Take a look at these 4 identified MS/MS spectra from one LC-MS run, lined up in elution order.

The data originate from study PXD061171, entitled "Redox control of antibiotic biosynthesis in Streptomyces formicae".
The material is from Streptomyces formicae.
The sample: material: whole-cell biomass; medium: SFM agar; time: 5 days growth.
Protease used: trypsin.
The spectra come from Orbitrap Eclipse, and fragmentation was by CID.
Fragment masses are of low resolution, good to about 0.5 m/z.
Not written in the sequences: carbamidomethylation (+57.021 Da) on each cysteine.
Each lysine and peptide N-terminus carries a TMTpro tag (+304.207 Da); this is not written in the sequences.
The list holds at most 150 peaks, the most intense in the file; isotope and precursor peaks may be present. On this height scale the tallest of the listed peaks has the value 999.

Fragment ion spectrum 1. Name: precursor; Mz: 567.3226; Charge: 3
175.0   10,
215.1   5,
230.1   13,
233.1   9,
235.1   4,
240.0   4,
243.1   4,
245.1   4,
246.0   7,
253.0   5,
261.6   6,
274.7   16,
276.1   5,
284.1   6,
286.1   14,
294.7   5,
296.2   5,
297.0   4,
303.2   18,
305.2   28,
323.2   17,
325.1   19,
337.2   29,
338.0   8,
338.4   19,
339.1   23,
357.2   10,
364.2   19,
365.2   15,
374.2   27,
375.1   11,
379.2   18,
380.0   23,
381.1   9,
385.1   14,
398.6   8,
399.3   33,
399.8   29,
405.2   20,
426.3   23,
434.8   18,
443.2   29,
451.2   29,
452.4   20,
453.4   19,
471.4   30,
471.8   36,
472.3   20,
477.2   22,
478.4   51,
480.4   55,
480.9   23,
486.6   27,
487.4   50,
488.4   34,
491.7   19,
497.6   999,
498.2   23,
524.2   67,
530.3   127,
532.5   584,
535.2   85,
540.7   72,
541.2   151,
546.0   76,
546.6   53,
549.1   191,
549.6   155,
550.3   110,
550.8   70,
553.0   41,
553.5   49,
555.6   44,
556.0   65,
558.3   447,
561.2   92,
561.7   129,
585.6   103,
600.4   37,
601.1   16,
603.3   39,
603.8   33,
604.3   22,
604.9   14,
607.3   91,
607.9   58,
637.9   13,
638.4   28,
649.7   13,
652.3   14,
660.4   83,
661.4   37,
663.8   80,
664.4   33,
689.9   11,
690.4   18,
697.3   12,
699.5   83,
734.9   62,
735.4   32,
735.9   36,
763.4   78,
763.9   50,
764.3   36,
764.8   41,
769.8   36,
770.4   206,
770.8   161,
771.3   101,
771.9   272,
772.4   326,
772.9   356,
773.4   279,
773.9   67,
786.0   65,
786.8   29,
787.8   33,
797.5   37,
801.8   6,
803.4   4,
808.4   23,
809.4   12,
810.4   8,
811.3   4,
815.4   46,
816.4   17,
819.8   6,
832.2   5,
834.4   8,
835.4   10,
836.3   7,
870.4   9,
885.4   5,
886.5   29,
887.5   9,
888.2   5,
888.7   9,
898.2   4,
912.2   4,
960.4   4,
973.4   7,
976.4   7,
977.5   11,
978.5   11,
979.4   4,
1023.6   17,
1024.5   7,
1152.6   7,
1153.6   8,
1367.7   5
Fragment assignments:
374.2 y4
487.4 y5
600.4 y6
815.4 y8
886.5 y9
607.3 b8²⁺
663.8 b9²⁺
699.5 b10²⁺
734.9 b11²⁺
763.4 b12²⁺
530.3 b2-H2O
660.4 b3-NH3
561.7 p-H2O³⁺
661.4 b3-NH3 13C
816.4 y8 13C
887.5 y9 13C
Rank 1: SREHASQLIAAGR - probable, 90%
Bonds covered: 8 of 12

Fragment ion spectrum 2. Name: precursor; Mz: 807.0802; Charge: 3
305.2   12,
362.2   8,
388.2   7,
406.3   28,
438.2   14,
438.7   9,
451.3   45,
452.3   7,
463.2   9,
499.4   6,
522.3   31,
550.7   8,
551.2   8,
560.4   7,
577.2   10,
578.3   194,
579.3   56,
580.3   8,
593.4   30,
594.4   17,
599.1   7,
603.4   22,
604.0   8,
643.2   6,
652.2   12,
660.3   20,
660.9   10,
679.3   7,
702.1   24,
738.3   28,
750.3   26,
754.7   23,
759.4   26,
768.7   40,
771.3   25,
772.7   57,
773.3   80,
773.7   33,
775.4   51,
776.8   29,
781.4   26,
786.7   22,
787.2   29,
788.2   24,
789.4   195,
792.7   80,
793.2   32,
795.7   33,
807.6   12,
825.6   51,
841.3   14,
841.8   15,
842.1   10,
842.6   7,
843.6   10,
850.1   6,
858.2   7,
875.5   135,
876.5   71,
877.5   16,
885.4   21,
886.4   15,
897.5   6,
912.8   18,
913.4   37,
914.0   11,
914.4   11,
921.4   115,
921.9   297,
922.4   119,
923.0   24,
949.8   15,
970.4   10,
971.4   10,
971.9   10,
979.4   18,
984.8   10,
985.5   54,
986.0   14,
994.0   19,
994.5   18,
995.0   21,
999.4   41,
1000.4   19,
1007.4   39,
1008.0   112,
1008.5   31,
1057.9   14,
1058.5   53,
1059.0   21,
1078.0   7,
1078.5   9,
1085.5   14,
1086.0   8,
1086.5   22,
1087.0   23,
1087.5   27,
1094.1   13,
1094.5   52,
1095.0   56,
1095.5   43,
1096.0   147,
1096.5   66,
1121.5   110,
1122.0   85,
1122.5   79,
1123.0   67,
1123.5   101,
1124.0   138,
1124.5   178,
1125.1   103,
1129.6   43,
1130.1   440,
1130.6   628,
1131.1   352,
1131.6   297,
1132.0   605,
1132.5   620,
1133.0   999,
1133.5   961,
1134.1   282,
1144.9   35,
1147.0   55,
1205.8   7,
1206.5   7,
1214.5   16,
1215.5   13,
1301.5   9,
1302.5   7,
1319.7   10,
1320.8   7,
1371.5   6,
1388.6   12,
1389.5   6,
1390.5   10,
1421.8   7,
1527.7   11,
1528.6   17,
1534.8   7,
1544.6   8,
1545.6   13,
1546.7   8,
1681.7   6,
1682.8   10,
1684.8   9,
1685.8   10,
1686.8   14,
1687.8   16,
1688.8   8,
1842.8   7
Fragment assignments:
451.3 y1
522.3 y2
593.4 y3
875.5 y6
603.4 y9²⁺
660.3 y10²⁺
921.9 y14²⁺
1008.0 y16²⁺
406.3 b1
578.3 b3
738.3 b4
885.4 b5
999.4 b6
452.3 y1 13C
579.3 b3 13C
876.5 y6 13C
886.4 b5 13C
1000.4 b6 13C
Rank 1: TGDCFNTNSSRPGQAAK - probable, 90%
Bonds covered: 11 of 16

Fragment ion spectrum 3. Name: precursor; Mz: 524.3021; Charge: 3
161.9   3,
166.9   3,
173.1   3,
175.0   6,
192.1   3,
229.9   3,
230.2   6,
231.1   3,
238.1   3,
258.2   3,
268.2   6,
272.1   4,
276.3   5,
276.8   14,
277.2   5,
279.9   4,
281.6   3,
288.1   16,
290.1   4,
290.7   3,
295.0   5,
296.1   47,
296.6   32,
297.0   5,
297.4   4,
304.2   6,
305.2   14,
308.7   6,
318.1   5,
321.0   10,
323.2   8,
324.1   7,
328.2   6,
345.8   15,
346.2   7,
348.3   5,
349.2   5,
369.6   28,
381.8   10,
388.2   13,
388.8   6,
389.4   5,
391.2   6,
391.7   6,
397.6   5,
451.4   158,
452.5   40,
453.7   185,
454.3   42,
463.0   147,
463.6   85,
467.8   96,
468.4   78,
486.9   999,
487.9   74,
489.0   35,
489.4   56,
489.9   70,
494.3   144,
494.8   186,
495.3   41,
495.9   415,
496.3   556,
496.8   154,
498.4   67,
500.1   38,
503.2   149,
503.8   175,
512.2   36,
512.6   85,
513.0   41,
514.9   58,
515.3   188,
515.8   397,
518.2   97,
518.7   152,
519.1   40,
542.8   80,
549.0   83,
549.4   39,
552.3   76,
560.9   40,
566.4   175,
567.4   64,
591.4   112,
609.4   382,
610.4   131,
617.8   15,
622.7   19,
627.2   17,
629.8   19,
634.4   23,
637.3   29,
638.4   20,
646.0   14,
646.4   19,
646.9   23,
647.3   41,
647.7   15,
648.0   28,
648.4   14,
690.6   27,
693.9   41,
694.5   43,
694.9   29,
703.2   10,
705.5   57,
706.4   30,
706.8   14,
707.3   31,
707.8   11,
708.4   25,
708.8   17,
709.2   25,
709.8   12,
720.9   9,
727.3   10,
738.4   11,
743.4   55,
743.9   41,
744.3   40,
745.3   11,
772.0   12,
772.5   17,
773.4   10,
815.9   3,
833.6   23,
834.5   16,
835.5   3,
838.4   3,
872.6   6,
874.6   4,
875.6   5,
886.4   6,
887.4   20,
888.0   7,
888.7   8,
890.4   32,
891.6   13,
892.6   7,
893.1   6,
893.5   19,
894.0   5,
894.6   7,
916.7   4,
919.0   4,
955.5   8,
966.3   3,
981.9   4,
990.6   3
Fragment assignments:
451.4 y1
566.4 y2
637.3 y3
489.4 b2
705.5 b4
833.6 b6
467.8 b7²⁺
503.2 b8²⁺
560.9 b9²⁺
549.4 y2-NH3
494.3 b8-H2O²⁺
518.7 p-H2O³⁺
452.5 y1 13C
567.4 y2 13C
706.4 b4 13C
Rank 1: ALTDGATADK - probable, 90%
Bonds covered: 6 of 9

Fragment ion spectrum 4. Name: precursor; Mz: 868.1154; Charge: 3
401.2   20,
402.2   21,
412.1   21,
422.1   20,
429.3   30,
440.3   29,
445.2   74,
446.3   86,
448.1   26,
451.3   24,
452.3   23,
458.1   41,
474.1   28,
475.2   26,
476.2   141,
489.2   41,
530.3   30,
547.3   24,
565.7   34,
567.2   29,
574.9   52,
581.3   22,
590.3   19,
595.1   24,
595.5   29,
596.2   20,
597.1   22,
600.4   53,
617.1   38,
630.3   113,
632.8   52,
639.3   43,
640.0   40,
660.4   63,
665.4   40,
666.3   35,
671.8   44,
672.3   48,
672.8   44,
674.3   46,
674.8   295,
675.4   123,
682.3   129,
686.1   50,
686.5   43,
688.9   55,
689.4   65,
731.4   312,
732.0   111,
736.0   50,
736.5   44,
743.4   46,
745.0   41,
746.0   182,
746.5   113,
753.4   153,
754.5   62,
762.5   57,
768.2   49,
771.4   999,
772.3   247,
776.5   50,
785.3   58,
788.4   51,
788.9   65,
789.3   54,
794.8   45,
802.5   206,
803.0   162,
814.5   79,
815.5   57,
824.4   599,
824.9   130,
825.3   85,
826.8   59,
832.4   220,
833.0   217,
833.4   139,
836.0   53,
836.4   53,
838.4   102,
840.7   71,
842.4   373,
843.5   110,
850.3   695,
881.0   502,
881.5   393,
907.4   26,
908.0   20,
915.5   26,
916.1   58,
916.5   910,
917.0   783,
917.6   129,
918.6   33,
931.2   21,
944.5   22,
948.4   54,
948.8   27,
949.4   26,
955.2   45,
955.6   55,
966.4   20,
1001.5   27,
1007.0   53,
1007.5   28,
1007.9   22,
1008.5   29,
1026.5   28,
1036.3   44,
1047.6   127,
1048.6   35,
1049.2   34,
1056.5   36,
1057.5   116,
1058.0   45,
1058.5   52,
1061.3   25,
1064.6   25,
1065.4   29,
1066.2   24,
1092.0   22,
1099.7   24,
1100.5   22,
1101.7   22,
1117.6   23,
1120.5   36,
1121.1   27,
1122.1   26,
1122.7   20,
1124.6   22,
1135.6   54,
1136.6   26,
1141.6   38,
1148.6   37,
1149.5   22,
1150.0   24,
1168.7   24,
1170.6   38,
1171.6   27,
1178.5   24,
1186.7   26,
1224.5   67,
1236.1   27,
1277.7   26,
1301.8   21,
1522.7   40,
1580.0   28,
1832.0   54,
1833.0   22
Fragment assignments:
402.2 y5
489.2 y6
674.3 y9
771.4 y10
842.4 y11
955.6 y12
1026.5 y13
1141.6 y14
590.3 b3
762.5 b5
948.4 b6
1047.6 b7
1148.6 b8
1277.7 b9
674.8 b10²⁺
731.4 b11²⁺
824.4 b13²⁺
881.0 b14²⁺
1832.0 b15
916.5 b15²⁺
1057.5 b19²⁺
753.4 y10-H2O
754.5 y10-H2O 13C
772.3 y10 13C
843.5 y11 13C
1048.6 b7 13C
1149.5 b8 13C
1833.0 b15 13C
Rank 1: DGITAWVTEALDALAPGGASGPASA - secure, 99%
Bonds covered: 15 of 24